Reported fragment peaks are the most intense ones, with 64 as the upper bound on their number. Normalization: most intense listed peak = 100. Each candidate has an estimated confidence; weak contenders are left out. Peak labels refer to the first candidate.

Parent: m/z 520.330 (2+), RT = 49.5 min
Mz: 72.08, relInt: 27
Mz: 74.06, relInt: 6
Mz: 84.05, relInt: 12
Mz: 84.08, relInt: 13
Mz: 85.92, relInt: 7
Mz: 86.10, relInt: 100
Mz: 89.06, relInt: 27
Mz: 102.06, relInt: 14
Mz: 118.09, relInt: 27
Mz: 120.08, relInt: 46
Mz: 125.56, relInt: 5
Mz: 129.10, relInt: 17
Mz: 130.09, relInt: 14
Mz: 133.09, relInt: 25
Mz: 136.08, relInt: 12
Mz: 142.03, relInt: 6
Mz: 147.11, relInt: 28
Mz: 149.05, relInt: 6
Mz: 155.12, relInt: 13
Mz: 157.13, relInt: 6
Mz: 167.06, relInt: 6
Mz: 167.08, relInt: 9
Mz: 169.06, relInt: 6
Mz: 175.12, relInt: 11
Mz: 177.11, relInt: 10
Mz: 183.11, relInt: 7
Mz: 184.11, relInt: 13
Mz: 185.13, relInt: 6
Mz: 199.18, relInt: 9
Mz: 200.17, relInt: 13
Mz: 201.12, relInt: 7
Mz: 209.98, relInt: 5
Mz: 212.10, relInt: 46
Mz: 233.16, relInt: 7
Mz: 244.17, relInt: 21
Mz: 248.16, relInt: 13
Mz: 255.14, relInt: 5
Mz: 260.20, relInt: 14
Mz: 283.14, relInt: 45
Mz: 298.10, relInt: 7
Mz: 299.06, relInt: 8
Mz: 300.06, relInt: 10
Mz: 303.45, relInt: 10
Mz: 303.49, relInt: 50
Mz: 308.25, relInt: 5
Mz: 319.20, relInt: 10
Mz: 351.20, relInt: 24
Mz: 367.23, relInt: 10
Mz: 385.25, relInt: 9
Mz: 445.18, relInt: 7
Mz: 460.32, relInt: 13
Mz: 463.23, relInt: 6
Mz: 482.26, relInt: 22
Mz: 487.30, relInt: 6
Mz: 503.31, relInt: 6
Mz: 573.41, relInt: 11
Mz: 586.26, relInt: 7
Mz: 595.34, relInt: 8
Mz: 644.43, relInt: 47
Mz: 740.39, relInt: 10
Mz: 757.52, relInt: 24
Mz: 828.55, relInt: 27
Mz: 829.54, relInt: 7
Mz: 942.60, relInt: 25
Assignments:
84.08  imm. K-NH3
86.10  imm. L/I
129.10  y1-H2O
130.09  y1-NH3
147.11  y1
184.11  a2
212.10  b2
255.14  a3
260.20  y2
283.14  b3
385.25  internal-IAIS
460.32  y4
573.41  y5
644.43  y6
757.52  y7
828.55  y8
942.60  y9
Hits:
* PNAIAISLIK (99%)
Share of listed intensity explained: 44%
Cleavages seen: 8 of 9
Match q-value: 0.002
Protein's organism: Drosophila melanogaster
Measured neutral mass: 1038.645 Da
Order taken from the database: S7-L8

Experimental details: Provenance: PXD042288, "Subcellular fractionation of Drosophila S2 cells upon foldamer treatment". This sample is of Drosophila melanogaster origin. Experimental condition: material: cultured cells; medium: Schneider's Drosophila medium; time: 48 h. Proteins were subjected to digestion with trypsin. Spectra from Q Exactive HF, fragmentation method HCD.